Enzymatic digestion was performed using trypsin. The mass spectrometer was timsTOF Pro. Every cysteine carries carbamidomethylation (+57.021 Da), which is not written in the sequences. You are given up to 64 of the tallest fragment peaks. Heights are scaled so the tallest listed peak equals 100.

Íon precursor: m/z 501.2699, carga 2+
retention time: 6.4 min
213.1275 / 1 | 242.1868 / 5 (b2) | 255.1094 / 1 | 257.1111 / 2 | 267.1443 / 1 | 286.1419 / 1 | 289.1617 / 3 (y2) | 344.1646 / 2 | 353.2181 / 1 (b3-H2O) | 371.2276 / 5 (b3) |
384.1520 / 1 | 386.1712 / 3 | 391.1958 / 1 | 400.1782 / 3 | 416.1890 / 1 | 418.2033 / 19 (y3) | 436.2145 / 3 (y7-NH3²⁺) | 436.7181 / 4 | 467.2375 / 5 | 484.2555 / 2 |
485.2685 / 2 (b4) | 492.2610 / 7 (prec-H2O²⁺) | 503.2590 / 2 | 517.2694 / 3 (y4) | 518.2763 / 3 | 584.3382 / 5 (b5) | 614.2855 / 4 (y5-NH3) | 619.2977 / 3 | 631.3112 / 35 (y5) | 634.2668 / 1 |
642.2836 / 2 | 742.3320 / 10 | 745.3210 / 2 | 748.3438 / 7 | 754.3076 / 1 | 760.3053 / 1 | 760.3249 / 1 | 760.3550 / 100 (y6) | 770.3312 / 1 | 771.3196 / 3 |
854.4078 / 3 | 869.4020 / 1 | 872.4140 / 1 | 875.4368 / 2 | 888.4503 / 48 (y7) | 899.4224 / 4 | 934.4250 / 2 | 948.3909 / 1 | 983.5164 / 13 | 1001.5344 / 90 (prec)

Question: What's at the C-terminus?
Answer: Residue: arginine (R).

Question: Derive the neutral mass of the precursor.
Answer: 1000.525 Da [(m/z − 1.00728) × 2].

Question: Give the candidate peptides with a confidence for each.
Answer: LKENVENR
P(correct): 0.99
Alternative assignments: none

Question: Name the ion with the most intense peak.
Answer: You are looking at y6 at m/z 760.3550, which corresponds to the last 6 residues (ENVENR), charge 1+.

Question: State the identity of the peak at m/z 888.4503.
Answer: m/z 888.4503: y7, the last 7 residues (KENVENR), charge 1+.